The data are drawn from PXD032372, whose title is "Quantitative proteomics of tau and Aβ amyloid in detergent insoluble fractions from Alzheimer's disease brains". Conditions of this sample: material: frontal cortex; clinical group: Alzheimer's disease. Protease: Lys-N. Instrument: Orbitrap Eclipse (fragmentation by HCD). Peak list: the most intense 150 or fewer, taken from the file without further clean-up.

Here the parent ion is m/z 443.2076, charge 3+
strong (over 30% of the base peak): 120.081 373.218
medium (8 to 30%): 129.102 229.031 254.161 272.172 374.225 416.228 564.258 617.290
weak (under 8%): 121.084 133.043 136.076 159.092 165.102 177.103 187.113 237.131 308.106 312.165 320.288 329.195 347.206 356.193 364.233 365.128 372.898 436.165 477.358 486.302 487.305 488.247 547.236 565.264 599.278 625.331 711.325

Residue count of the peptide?
The peptide has 11 residues.

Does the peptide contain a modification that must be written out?
Yes. What should be reported: carbamidomethylation on C4.

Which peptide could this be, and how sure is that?
KAFC(cam)GFEDPRT
Probability: 99%

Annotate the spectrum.
immonium F at 120.08 | immonium F+i at 121.08 | immonium C(cam) at 133.04 | b3-H2O^2 at 165.10 | y3^2 at 187.11 | internal PR at 254.16 | internal FC(cam) at 308.11 | b3-H2O at 329.20 | b3 at 347.21 | y3-NH3 at 356.19 | internal FC(cam)G at 365.13 | y3 at 373.22 | y3+i at 374.23 | internal AFC(cam)G at 436.17 | y4 at 488.25 | b5-NH3 at 547.24 | b5 at 564.26 | b5+i at 565.26 | y5-H2O at 599.28 | y5 at 617.29 | b6 at 711.33

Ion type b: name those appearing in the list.
b3, b5 and b6.

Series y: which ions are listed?
y3, y4 and y5.